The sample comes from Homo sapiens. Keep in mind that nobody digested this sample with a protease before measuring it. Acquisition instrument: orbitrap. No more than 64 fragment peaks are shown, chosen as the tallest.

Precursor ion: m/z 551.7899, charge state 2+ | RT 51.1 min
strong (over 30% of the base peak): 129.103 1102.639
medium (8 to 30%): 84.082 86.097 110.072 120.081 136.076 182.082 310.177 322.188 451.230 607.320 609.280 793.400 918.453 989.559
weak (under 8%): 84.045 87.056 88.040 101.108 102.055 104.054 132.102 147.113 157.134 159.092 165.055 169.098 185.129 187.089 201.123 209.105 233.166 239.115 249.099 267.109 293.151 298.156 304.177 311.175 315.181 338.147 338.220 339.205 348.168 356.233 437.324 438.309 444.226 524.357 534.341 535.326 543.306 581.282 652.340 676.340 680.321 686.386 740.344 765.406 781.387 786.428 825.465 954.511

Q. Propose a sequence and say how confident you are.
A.
* LAHEVGWKY (confidence 99%)

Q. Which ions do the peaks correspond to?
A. imm. E-H2O at 84.045; imm. K-NH3 at 84.082; imm. L/I at 86.097; imm. K at 101.108; imm. E at 102.055; imm. H at 110.072; imm. Y at 136.076; a2 at 157.134; imm. W at 159.092; y1 at 182.082; b2 at 185.129; y2-NH3 at 293.151; b3-H2O at 304.177; y2 at 310.177; b3 at 322.188; internal-AHE at 338.147; b4 at 451.230; b6 at 607.320; y5 at 652.340; a7 at 765.406; y6 at 781.387; b7 at 793.400; y7 at 918.453

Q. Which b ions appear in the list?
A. b2, b3, b4, b6 and b7.

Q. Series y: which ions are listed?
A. y1, y2, y5, y6 and y7.